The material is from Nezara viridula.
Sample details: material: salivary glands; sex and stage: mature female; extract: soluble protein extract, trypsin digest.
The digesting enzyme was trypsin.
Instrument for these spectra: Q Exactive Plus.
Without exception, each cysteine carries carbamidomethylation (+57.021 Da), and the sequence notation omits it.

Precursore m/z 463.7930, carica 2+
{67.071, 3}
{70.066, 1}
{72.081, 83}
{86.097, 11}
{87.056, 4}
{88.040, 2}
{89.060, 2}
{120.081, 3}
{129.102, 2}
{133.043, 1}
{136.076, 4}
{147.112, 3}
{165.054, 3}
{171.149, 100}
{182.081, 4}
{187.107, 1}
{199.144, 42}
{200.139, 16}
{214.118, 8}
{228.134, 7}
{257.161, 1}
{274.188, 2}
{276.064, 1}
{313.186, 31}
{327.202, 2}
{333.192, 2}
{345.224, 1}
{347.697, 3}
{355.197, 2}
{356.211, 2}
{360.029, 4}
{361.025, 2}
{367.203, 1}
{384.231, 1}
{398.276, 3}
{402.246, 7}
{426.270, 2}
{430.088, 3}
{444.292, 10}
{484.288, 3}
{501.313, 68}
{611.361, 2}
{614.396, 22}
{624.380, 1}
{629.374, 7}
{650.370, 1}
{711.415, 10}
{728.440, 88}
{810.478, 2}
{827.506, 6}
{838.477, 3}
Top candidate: VVNLVGGIR
Assignment confidence: 0.70
Close rivals: VVLNVGGIR (prob. 0.05); other (prob. 0.25)
Neutral mass: 925.571 Da
Assigned peaks (first sequence):
| m/z | ion |
|---|---|
| 72.081 | V immonium |
| 86.097 | L/I immonium |
| 87.056 | N immonium |
| 171.149 | a2 |
| 199.144 | b2 |
| 200.139 | internal NL-CO |
| 214.118 | internal VN |
| 228.134 | internal NL |
| 313.186 | b3 |
| 327.202 | internal VNL |
| 345.224 | y3 |
| 356.211 | y7-NH3(2+) |
| 398.276 | a4 |
| 402.246 | y4 |
| 426.270 | b4 |
| 484.288 | y5-NH3 |
| 501.313 | y5 |
| 614.396 | y6 |
| 711.415 | y7-NH3 |
| 728.440 | y7 |
| 810.478 | y8-NH3 |
| 827.506 | y8 |